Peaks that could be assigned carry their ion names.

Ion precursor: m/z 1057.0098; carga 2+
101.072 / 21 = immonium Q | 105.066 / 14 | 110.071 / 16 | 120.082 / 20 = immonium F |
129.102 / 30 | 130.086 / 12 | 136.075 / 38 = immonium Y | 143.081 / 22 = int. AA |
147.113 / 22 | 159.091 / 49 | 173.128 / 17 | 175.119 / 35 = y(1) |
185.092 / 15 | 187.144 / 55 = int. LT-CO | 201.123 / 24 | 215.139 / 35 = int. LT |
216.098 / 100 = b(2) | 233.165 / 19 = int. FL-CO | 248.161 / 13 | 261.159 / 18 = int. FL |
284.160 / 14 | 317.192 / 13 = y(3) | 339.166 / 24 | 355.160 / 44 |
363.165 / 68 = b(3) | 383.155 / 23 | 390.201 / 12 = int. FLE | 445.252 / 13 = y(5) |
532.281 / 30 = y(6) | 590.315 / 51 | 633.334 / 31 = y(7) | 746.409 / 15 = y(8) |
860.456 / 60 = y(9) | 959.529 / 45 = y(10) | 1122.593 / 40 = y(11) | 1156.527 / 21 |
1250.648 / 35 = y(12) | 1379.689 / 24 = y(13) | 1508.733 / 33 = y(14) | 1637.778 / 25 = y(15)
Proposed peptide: SQFLEEEQYVNLTSGAAAR
Confidence: 99%
Mods: none | Theoretical neutral mass: 2112.0124 Da | Organism: Drosophila melanogaster | Observed mass: 2112.005 Da

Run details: The sample comes from Drosophila melanogaster. The proteins were cleaved with trypsin. The instrument was Q Exactive, and the fragmentation method was HCD.